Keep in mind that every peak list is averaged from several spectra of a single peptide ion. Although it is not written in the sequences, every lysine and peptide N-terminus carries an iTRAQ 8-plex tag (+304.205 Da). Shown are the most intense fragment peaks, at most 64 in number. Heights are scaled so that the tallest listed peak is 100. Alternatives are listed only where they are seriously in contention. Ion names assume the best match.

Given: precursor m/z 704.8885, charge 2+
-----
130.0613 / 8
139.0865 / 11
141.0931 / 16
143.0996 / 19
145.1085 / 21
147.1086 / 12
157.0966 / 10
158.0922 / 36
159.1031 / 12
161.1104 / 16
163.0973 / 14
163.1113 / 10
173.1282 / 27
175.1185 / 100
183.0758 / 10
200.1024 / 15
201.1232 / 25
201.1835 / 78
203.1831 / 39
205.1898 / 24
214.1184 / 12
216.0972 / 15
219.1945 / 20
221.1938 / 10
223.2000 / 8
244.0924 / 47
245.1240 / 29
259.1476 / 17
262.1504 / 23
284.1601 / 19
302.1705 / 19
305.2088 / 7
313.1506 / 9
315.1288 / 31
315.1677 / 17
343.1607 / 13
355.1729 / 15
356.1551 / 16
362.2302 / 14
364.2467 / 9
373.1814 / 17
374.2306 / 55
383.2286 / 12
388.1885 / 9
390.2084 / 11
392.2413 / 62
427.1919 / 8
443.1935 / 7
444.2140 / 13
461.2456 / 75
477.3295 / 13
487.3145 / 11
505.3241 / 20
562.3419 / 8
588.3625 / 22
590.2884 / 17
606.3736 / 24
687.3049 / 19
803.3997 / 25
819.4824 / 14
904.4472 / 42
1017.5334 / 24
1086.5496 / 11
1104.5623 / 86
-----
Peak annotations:
y1-17 158.0922
int(TV-28) 173.1282
y1 175.1185
int(AQ) 200.1024
int(TV) 201.1232
int(VN) 214.1184
int(QS) 216.0972
int(NE) 244.0924
y2-17 245.1240
y2 262.1504
whole tag 305.2088
int(NEA) 315.1288
int(TVN) 315.1677
int(VNE) 343.1607
a1 364.2467
y3-17 373.1814
y3 390.2084
b1 392.2413
int(NEAQ) 443.1935
y4-17 444.2140
y4 461.2456
a2 477.3295
b2-18 487.3145
b2 505.3241
b3-18 588.3625
y5 590.2884
b3 606.3736
y6-17 687.3049
y7 803.3997
b5 819.4824
y8 904.4472
y9 1017.5334
Best hit: SITVNEAQSR
Estimated probability: 0.99
Alternative assignments: none found
Mods: only the fixed ones | Molecular formula: C51[13C]7H101N18[15N]O21 | Theoretical neutral mass: 1407.7625 Da | Intensity explained: 56% | Cleavages seen: 8 of 9 | From protein: Glycine-rich RNA-binding protein 7 (RBG7, Q03250) | Order taken from the database: V4-N5

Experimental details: The sample was prepared from Arabidopsis thaliana. Note that fragmentation was by HCD.